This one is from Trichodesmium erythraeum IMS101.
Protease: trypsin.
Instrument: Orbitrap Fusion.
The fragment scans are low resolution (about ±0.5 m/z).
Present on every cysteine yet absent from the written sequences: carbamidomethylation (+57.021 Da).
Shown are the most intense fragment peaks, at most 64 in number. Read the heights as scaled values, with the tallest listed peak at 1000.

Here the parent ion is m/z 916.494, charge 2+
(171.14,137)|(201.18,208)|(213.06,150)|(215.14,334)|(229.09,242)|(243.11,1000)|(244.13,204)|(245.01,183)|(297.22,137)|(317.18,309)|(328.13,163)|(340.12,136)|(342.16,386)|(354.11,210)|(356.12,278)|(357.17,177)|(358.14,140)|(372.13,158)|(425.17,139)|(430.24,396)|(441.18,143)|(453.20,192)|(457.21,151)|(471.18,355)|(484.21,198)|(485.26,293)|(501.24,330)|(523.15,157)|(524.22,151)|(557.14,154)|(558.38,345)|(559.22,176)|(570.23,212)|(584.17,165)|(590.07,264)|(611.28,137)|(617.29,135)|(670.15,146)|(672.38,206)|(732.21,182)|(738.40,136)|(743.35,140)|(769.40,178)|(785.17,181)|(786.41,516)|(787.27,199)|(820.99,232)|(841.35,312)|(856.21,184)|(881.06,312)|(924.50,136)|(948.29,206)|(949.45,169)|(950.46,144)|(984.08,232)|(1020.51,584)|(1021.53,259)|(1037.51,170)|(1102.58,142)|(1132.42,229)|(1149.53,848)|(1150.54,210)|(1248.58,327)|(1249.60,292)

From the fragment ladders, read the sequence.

Charge 2+ and m/z 916.494 put the neutral mass of the precursor at 1830.973 Da.

The y series is read from the C-terminus and starts from water plus a proton (19.018):
y? 317.18: +298.16 = residues left unassigned
y? 430.24: +113.06 = L/I
y? 501.24: +71.00 = A
y? 558.38: +57.14 = G
y? 672.38: +114.00 = N
y? 786.41: +114.03 = N
y? 949.45: +163.04 = Y
y? 1020.51: +71.06 = A
y? 1149.53: +129.02 = E
y? 1248.58: +99.05 = V
Gap from the last y ion to MH+: 583.40 = residues left unassigned

From the N-terminus, the b series, with one proton (1.007) as its origin:
b2 243.11: +242.10 = a gap that may be E + L/I, or K/Q + N (this step gives no order)
b3 356.12: +113.01 = L/I
b4 485.26: +129.14 = E
b5 584.17: +98.91 = V

Partial sequence: [gap 242.10]LEVVEAYNNGAL[gap 298.16]. L is written for L/I.

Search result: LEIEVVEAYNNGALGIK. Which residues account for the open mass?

- LE: calculated 242.127, observed 242.10
- GIK: calculated 298.200, observed 298.16
Peptide mass: 1830.973 Da (calculated).

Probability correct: 99%
Peak identities: 243.11 -> b2; 1149.53 -> y11; 1020.51 -> y10; 786.41 -> y8; 430.24 -> y4; 558.38 -> y6; 215.14 -> a2; 501.24 -> y5; 1248.58 -> y12; 317.18 -> y3; 485.26 -> b4; 1249.60 -> y12 iso1; 356.12 -> b3; 1021.53 -> y10 iso1; 1150.54 -> y11 iso1; 672.38 -> y7; 787.27 -> y8 iso1; 769.40 -> y8-NH3; 949.45 -> y9; 584.17 -> b5; 328.13 -> a3; 457.21 -> a4